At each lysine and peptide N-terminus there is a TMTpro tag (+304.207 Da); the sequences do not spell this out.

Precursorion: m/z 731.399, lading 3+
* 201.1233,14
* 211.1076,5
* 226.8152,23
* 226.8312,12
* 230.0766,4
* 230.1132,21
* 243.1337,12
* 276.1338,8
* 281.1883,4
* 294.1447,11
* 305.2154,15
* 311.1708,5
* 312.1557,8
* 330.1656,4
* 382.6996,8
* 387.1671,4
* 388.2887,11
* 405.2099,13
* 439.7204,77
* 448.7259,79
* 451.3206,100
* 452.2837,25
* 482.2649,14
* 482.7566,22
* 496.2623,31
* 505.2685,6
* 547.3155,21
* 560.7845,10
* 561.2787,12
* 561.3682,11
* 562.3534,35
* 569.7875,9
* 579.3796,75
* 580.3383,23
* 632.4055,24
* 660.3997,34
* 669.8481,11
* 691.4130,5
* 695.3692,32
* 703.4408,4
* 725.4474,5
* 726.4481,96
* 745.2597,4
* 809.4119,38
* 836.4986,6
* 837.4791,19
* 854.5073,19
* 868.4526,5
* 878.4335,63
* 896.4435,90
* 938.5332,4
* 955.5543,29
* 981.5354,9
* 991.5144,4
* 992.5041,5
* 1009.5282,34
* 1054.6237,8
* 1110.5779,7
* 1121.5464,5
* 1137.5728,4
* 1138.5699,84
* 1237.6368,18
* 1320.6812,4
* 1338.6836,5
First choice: FQDNSLEVTQFQK (0.99)
Formula: C86[13C]14H156N20[15N]4O30
Intensity explained: 67%
Backbone bonds with an ion: 12 of 12
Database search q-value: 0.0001
Protein: DNA mismatch repair protein MutL (mutL, Q6MMR0)
Residues: 375-387
Organism: Bdellovibrio bacteriovorus
Residues whose order the peaks leave open: none
Marked peaks: [(201.1233, "internal SL"), (230.0766, "internal DN"), (230.1132, "internal TQ"), (243.1337, "internal LE"), (276.1338, "internal QF"), (305.2154, "whole tag"), (312.1557, "internal SLE-H2O"), (330.1656, "internal SLE"), (451.3206, "y1"), (452.2837, "b1"), (561.3682, "y2-H2O"), (562.3534, "y2-NH3"), (579.3796, "y2"), (580.3383, "b2"), (695.3692, "b3"), (726.4481, "y3"), (809.4119, "b4"), (836.4986, "y4-H2O"), (837.4791, "y4-NH3"), (854.5073, "y4"), (868.4526, "a5"), (878.4335, "b5-H2O"), (896.4435, "b5"), (938.5332, "y5-NH3"), (955.5543, "y5"), (981.5354, "a6"), (991.5144, "b6-H2O"), (992.5041, "b6-NH3"), (1009.5282, "b6"), (1054.6237, "y6"), (1110.5779, "a7"), (1121.5464, "b7-NH3"), (1138.5699, "b7"), (1237.6368, "b8"), (1320.6812, "b9-H2O"), (1338.6836, "b9")]

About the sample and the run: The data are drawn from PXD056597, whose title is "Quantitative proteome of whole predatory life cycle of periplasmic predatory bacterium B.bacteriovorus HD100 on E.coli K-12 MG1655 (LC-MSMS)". The sample is from Bdellovibrio bacteriovorus HD100. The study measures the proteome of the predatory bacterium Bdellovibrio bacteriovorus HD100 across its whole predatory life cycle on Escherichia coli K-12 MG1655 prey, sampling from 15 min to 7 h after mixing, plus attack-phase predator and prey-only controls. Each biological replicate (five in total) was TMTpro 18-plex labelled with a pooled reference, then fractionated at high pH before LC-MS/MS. Recorded for this sample: strain: HD100 and K-12 MG1655; material: cell pellet; genotype: wild type; medium: Ca/HEPES buffer. Enzymatic digestion was performed using trypsin. Mass spectrometer used: Orbitrap Fusion Lumos.